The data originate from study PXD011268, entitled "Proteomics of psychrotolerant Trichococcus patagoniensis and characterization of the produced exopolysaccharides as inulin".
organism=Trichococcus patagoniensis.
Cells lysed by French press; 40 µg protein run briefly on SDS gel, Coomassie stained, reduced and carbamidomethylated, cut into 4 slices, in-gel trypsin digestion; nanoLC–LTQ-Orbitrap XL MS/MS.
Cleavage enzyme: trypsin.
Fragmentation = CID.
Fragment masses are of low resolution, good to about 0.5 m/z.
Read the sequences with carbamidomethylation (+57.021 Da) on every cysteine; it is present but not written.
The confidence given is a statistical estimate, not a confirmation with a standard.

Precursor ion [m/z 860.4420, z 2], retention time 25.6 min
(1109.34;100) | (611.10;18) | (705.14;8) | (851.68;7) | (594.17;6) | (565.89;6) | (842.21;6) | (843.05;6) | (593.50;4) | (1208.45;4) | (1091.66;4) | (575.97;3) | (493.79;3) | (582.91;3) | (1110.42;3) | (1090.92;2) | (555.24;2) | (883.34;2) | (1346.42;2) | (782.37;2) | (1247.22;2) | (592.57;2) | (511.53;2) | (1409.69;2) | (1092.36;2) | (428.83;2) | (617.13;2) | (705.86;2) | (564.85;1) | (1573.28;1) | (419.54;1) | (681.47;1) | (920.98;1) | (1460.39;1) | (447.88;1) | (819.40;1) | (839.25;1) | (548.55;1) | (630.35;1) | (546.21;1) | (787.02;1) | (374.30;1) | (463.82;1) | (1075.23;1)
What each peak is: 782.37 is y7, 883.34 is y8, 1109.34 is y10, 555.24 is y10++, 1208.45 is y11, 705.14 is y13++, 611.10 is b5, 1247.22 is b11, 1346.42 is b12, 594.17 is b5-NH3
Candidates, best first: {"YFSNVPETTAHVNLK": "99%"}
Precursor mass error: +3.9 ppm; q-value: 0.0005; Protein match: Ribosome hibernation promoting factor (hpf, A0A2T5IMJ6); Protein positions: 31-45; Order taken from the database: Y1-F2, S3-N4, P6-E7, T9-H11, N13-K15